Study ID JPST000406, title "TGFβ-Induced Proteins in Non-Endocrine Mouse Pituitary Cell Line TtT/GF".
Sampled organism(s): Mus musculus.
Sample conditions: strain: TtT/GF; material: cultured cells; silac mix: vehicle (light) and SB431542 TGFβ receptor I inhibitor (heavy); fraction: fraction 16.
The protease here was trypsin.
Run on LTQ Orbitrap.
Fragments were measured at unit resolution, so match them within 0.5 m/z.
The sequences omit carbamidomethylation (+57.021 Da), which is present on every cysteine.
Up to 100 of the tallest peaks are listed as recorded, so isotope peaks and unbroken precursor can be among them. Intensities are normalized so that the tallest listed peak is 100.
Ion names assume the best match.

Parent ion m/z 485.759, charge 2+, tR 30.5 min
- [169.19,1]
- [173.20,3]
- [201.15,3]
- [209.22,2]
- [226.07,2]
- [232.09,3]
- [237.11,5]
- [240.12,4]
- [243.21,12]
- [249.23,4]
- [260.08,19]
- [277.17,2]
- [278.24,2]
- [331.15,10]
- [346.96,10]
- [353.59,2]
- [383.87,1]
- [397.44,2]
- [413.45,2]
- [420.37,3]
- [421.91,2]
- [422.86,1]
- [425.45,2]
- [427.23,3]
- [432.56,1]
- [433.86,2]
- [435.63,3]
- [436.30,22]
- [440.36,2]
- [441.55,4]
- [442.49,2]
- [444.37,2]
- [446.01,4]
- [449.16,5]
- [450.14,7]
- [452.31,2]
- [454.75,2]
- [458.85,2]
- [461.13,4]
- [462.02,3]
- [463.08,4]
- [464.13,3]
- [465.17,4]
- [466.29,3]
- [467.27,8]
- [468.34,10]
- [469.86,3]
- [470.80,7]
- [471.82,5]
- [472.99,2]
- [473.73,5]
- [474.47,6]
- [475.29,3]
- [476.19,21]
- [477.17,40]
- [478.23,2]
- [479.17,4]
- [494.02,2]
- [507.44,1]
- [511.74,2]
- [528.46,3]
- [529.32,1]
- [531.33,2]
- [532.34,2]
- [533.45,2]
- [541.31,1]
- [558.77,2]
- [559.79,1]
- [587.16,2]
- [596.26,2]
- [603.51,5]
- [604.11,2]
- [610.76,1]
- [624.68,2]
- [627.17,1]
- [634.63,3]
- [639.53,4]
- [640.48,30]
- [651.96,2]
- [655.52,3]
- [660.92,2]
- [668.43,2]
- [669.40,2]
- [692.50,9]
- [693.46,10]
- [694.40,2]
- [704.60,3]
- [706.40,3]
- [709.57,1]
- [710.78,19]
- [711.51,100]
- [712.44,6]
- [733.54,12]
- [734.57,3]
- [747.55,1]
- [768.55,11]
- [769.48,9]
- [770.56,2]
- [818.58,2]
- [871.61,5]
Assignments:
- y7, 711.51
- y6, 640.48
- y8^2, 436.30
- b4-H2O, 476.19
- b2, 260.08
- b3, 331.15
- y7 isotope, 712.44
- y2-NH3, 249.23
- y4, 420.37
- a2, 232.09
Putative peptide: VCAYGPGLK(+6) (firm, 99%)
Monoisotopic mass: 969.5049 Da
Explained intensity: 38%
Bonds covered: 4 of 8
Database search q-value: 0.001
From protein: Filamin-C (Flnc, Q8VHX6)
Position in protein: 1066-1074
Species: Mus musculus
Measured neutral mass: 969.503 Da